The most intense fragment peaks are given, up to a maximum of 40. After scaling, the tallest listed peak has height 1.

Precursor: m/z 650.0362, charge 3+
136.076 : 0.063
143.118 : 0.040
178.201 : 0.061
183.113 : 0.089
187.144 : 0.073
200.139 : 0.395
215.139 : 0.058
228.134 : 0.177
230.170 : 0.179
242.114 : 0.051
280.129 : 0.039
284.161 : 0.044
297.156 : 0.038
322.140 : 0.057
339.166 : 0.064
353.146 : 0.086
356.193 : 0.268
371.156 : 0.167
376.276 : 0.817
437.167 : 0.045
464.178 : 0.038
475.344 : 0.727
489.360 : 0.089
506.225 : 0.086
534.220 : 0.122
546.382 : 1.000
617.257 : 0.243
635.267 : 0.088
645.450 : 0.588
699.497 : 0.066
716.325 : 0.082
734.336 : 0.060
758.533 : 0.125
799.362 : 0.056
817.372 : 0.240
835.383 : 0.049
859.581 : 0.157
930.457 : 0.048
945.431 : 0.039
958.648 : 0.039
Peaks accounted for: y1 +K[TMT6plex] at 376.276 | y2 +V at 475.344 | y3 +A at 546.382 | y4 +V at 645.450 | y5 +L at 758.533 | y6 +T at 859.581 | y7 +V at 958.648 | b2 +NL at 228.134 | b3 +Q at 356.193 | b3-NH3 at 339.166 | a2 at 200.139 | int. TL-CO at 187.144 | int. TL at 215.139 | int. PGS at 242.114 | int. PGSE at 371.156 | int. GSEY at 437.167 | int. PGSEY at 534.220 | int. PGSEYT at 635.267 | imm(Y) at 136.076 | tag ion at 230.170
What it could be:
* NLQPGSEYTVTLVAVK[TMT6plex] (very high)
Modifications: a TMT 6/10/11-plex tag on K16
Chemical formula: C85[13C]4H147N20[15N]O27
Calculated monoisotopic mass: 1947.0880 Da
Precursor error: -0.6 ppm
Intensity explained: 77%
Backbone bonds with an ion: 9 of 15
Protein match: Fibronectin (Fn1, P11276)
Residues: 1054-1069
Protein's organism: Mus musculus
Neutral mass: 1947.087 Da
Stretches of unproven order: N1-L2, P4-T9

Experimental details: The biological source of the sample is Mus musculus. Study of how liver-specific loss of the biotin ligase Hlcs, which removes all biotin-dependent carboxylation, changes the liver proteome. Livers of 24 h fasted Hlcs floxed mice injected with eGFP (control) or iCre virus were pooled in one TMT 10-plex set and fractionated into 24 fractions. Conditions of this sample: run type: fraction series; material: liver; genotype: Hlcs floxed; time: 24 h fasted; tmt mix: eGFP-injected control and iCre-injected Hlcs liver knockout; fraction: 1. The peptides come from proteins digested with trypsin. The instrument was Orbitrap Fusion Lumos, and the fragmentation method was HCD.